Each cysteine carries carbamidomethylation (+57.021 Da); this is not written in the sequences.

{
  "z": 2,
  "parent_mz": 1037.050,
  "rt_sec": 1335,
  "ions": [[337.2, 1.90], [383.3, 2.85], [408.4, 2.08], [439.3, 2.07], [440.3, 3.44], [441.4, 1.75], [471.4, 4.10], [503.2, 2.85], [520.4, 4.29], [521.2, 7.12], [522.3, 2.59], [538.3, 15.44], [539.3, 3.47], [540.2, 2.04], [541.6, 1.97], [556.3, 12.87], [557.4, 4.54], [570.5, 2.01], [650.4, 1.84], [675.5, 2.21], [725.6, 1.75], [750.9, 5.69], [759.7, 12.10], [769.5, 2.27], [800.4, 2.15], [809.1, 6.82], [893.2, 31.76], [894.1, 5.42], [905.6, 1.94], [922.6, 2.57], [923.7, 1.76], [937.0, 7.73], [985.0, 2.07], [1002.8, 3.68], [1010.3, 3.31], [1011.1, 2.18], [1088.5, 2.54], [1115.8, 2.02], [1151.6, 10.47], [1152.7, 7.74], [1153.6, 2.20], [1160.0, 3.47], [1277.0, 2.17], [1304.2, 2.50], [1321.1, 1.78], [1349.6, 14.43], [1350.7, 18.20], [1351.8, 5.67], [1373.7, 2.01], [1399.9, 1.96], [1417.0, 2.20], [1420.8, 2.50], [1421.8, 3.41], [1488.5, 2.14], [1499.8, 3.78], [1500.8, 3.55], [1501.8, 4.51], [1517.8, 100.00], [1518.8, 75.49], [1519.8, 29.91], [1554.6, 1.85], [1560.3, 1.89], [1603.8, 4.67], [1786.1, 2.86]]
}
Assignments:
y15	1517.8
y15 13C	1518.8
y18++	893.2
b6-H2O	538.3
y13	1349.6
b6	556.3
y15++	759.7
y11	1151.6
y11 13C	1152.7
y16++	809.1
b6 13C	557.4
y4	471.4
y15-H2O	1499.8
b5-NH3	440.3
b10	922.6
y14	1420.8
y7	769.5
y13++	675.5
b5-H2O	439.3
y5	570.5
b10 13C	923.7
ID: NSSPAVPAPTPEGVQAVNTTK[Label:13C(6)15N(2)]
Conf.: 0.99
Modifications: a heavy SILAC label on K21
Explained intensity: 65%
Bond coverage: 9 of 20
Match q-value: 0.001
Protein match: Treacle protein (Tcof1, O08784)
Position in protein: 851-871
Species: Mus musculus
Precursor neutral mass: 2072.085 Da

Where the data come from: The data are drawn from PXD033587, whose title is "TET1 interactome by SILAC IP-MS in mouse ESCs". Sample: Mus musculus. The study asks whether TET1 has catalytic activity-independent functions at bivalent genes in mouse embryonic stem cells by mapping its protein interactome. FLAG-tagged TET1 immunoprecipitates were compared with empty-vector immunoprecipitates by SILAC, in two label-swapped biological replicates. Recorded for this sample: material: embryonic stem cells; silac mix: empty vector IP (light) vs Tet1 FLAG IP (heavy). Digestion: trypsin. The instrument was LTQ Orbitrap Velos, and the fragmentation method was CID. The fragment scans are low resolution (about ±0.5 m/z).